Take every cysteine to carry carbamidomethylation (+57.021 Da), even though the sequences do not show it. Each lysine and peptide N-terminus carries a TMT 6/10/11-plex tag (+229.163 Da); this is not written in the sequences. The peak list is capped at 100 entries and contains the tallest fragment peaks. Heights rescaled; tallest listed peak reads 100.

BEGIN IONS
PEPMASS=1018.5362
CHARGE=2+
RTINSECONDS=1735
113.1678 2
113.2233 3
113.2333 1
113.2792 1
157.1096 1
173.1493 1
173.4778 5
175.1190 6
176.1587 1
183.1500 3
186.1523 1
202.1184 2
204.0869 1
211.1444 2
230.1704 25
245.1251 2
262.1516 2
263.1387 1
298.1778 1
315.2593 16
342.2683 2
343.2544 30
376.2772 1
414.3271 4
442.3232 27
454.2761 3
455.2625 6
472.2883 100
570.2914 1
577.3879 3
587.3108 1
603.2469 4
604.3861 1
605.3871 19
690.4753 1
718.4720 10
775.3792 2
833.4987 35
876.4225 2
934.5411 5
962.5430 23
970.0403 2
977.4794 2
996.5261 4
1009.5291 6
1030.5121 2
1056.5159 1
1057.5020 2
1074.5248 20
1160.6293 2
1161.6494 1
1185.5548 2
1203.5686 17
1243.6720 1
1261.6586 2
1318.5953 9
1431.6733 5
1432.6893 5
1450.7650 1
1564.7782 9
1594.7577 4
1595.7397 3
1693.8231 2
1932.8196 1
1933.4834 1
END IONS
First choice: IVYLDEPTTGMDPISR
Estimated confidence: 99%
Competing matches: none in contention
Molecular formula: C87[13C]4H147N20[15N]O29S | Calculated monoisotopic mass: 2035.0499 Da | Error: +3.9 ppm | Share of listed intensity explained: 89% | Bond coverage: 13 of 15 | Source protein: ABC transporter domain-containing protein (CHLRE_14g613950v5, A0A2K3CXF5) | Position in protein: 671-686 | Observed mass: 2035.058 Da | Stretches of unproven order: G10-M11, P13-I14
Identified fragments:
157.1096  y1-H2O
175.1190  y1
183.1500  internal PI-CO
211.1444  internal PI
230.1704  whole tag
245.1251  y2-NH3
262.1516  y2
263.1387  internal VY
298.1778  internal PIS
315.2593  a1
343.2544  b1
414.3271  a2
442.3232  b2
454.2761  y4-H2O
455.2625  y4-NH3
472.2883  y4
570.2914  y5-NH3
577.3879  a3
587.3108  y5
603.2469  internal PTTGMD
605.3871  b3
690.4753  a4
718.4720  b4
775.3792  y7
833.4987  b5
876.4225  y8
934.5411  a6
962.5430  b6
977.4794  y9
1009.5291  prec-H2O²⁺
1056.5159  y10-H2O
1057.5020  y10-NH3
1074.5248  y10
1185.5548  y11-H2O
1203.5686  y11
1243.6720  b9-H2O
1318.5953  y12
1431.6733  y13
1564.7782  b12
1693.8231  y15

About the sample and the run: Species of origin: Chlamydomonas reinhardtii. Recorded for this sample: material: extracellular vesicles from culture medium. Cleaved with trypsin. The spectra come from Orbitrap Fusion, and fragmentation was by HCD.